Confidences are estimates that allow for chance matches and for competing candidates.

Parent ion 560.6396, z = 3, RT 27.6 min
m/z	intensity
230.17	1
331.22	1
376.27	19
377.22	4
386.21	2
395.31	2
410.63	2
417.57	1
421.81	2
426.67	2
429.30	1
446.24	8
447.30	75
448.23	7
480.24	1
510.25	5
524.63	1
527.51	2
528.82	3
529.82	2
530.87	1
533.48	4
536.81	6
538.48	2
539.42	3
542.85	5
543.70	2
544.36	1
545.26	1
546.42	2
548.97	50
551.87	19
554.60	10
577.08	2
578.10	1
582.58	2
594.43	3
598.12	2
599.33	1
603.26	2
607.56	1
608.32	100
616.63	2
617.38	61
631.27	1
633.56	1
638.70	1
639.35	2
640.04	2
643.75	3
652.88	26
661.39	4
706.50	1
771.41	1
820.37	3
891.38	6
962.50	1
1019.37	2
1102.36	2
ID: (tmt)-AQEM(ox)DAQTIAK(tmt)
Match confidence: 99%
Chemical formula: C65[13C]8H124N16[15N]2O24S
Calculated monoisotopic mass: 1678.8966 Da
Protein: Kinesin-like protein KIF15 (KIF15, Q9NS87)
Location: 536-546
Species: Homo sapiens
Observed mass: 1678.897 Da
Residues the ladder does not order: A1-D5, T8-I9
Peaks accounted for:
* 376.27 = y1
* 447.30 = y2
* 661.39 = y4
* 820.37 = b5
* 891.38 = b6
* 446.24 = b6(2+)
* 1019.37 = b7
* 510.25 = b7(2+)
* 617.38 = b9(2+)
* 652.88 = b10(2+)
* 386.21 = y5-18(2+)
* 551.87 = b8-18(2+)
* 608.32 = b9-18(2+)
* 643.75 = b10-18(2+)
* 554.60 = parent-18(3+)
* 377.22 = y1 13C
* 448.23 = y2 13C

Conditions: The specimen is from Homo sapiens. The digesting enzyme was trypsin. Instrument: Orbitrap Fusion Lumos (fragmentation by CID). Fragments were measured at unit resolution, so match them within 0.5 m/z.